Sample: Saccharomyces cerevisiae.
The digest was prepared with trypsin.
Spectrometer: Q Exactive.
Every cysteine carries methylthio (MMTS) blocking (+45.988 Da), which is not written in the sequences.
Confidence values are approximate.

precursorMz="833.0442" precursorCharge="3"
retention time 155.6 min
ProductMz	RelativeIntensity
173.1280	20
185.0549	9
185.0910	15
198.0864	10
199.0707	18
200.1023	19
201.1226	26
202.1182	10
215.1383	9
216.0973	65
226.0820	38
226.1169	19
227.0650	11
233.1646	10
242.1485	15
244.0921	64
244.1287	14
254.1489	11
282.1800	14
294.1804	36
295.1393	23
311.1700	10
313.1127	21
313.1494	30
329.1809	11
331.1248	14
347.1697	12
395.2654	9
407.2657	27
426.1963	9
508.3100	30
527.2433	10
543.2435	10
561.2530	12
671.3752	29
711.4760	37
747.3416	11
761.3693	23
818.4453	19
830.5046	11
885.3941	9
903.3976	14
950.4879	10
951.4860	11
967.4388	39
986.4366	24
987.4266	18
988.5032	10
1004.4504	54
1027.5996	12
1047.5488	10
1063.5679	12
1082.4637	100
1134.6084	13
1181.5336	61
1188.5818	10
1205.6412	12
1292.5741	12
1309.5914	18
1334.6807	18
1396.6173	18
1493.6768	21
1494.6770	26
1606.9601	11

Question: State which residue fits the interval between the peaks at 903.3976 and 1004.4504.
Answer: A difference of 101.0528 is observed; it matches threonine (T), residue mass 101.0477.

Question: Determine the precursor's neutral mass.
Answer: Evaluating 3 × (m/z − 1.00728) gives 2496.111 Da.

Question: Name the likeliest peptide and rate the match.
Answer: NESLDKSETPSQVDCFYTLFK
Confidence in the match: confident, 99%

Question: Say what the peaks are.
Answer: {"173.13": "SL-CO internal", "185.09": "PS internal", "201.12": "SL internal", "215.14": "TL internal", "216.10": "a2", "226.08": "b2-H2O", "227.07": "b2-NH3", "244.09": "b2", "244.13": "DK internal", "294.18": "y2", "295.14": "PSQ-H2O internal", "313.11": "b3-H2O", "313.15": "PSQ internal", "331.12": "b3", "407.27": "y3", "426.20": "b4-H2O", "508.31": "y4", "527.24": "PSQVD internal", "671.38": "y5", "747.34": "y12^2+", "818.45": "y6", "885.39": "b8-H2O", "903.40": "b8", "967.44": "y7", "986.44": "b9-H2O", "987.43": "b9-NH3", "1004.45": "b9", "1082.46": "y8", "1181.53": "y9", "1292.57": "y10-NH3", "1309.59": "y10", "1396.62": "y11", "1493.68": "y12", "1494.68": "y12 isotope"}

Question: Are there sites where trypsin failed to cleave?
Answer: Number missed: 1, directly after K6.

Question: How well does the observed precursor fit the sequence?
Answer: A theoretical m/z of 833.0469 puts the error at -3.2 ppm.